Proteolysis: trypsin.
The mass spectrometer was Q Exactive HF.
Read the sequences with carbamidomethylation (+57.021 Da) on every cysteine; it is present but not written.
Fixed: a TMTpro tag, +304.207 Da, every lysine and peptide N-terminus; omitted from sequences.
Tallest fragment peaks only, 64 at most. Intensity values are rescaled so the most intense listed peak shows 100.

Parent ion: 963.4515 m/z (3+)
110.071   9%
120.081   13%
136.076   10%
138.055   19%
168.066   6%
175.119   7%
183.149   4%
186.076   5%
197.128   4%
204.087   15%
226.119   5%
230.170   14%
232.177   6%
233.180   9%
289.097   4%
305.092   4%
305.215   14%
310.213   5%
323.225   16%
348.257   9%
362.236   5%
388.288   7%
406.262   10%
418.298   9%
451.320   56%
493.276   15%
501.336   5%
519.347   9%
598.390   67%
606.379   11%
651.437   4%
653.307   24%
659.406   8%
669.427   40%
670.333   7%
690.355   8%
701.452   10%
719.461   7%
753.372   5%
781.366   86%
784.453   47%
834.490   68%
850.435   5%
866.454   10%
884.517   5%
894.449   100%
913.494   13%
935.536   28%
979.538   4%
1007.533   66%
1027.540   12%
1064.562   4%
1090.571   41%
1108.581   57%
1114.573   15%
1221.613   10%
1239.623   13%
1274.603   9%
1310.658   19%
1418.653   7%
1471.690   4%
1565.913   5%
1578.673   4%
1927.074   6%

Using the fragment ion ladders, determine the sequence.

Precursor record: m/z 963.4515 | charge 3+ | neutral mass 2887.333 Da.

y ions read from the C-terminal end; the starting point is water plus a proton (19.018):
y1 451.320: +432.302 = K(+304.21)
y2 598.390: +147.070 = F
y3 669.427: +71.037 = A
y4 784.453: +115.026 = maybe D
y5 913.494: +129.041 = E
y6 1027.540: +114.046 = N
y7 1114.573: +87.033 = S
y8 1274.603: +160.030 = C(+57.02)
y10 1418.653: +144.050 = possibly G + S
y11 1578.673: +160.020 = C(+57.02)
Step from the final y ion to the whole peptide (MH+): 1309.67 = a gap (residues unknown)

b ions in order from the N-terminus, measured from a proton (1.007):
b1 362.236: +361.229 = G with the terminal +304.21
b2 493.276: +131.040 = M
b3 653.307: +160.031 = C(+57.02)
b4 781.366: +128.059 = Q
b5 894.449: +113.083 = L/I
b6 1007.533: +113.084 = L/I
b7 1108.581: +101.048 = T
b8 1239.623: +131.042 = M
b9 1310.658: +71.035 = A

That gives GMCQLLTMAC[144.050]CSNE[115.026]AFK; these steps do not settle the rest. L is written for L/I.

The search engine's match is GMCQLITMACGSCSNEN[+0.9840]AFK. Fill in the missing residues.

144.050 Da is GS, whose residues add up to 144.053.
115.026 Da is N[+0.9840], whose residues add up to 115.027.
The whole peptide comes to 2887.329 Da, against 2887.333 measured.

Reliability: 99%
Assigned peaks: 894.449 -> b5, 781.366 -> b4, 598.390 -> y2, 1007.533 -> b6, 1108.581 -> b7, 451.320 -> y1, 784.453 -> y4, 1090.571 -> b7-H2O, 669.427 -> y3, 653.307 -> b3, 1310.658 -> b9, 493.276 -> b2, 1114.573 -> y7, 305.215 -> whole tag, 913.494 -> y5, 120.081 -> imm F, 1239.623 -> b8, 1027.540 -> y6, 1221.613 -> b8-H2O, 866.454 -> a5, 1274.603 -> y8, 1418.653 -> y10, 753.372 -> a4, 362.236 -> b1, 1578.673 -> y11, 979.538 -> a6, 289.097 -> internal CQ, 305.092 -> internal CGS